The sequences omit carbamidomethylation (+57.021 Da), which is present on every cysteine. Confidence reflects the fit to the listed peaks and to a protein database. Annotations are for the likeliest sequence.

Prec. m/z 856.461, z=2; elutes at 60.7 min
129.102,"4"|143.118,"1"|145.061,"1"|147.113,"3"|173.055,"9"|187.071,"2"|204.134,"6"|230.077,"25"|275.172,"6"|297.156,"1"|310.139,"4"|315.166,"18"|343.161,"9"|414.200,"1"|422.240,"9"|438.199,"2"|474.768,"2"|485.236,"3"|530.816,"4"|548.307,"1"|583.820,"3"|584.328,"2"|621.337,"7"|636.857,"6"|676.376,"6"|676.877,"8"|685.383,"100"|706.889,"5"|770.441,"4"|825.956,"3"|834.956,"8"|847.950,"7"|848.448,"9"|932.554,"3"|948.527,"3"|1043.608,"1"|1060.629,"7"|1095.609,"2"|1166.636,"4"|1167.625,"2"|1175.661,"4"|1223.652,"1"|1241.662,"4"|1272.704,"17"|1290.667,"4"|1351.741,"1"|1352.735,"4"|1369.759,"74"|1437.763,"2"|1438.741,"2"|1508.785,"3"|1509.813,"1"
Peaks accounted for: y12^2 (685.383); y12 (1369.759); b2 (230.077); a3 (315.166); y11 (1272.704); b3 (343.161); y4 (422.240); b1 (173.055); prec-NH3^2 M+1 (848.448); y12-NH3^2 (676.877); y9 (1060.629); prec-NH3^2 (847.950); y12-H2O^2 (676.376); y2 (204.134); y3 (275.172); y11^2 (636.857); y10 (1175.661); y14^2 (770.441); y9^2 (530.816); int PPD (310.139); y1-H2O (129.102); y12-NH3 (1352.735); b13 (1508.785); y1 (147.113); int PPDQ (438.199); a1 (145.061); y12-H2O (1351.741); y9-NH3 (1043.608)
Interpretation: (carb)-EGIPPDQQRLIFAGK - 0.99
Modified residues: carbamylation on the N-terminus
Theoretical neutral mass: 1710.9053 Da
Share of listed intensity explained: 84%
Bonds covered: 10 of 14

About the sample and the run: Sample organism: Homo sapiens. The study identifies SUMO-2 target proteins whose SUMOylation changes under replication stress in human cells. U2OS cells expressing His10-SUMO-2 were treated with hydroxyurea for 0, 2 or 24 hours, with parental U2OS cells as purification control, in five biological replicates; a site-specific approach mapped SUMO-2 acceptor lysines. Protein digestion was performed with trypsin. Fragmented by HCD.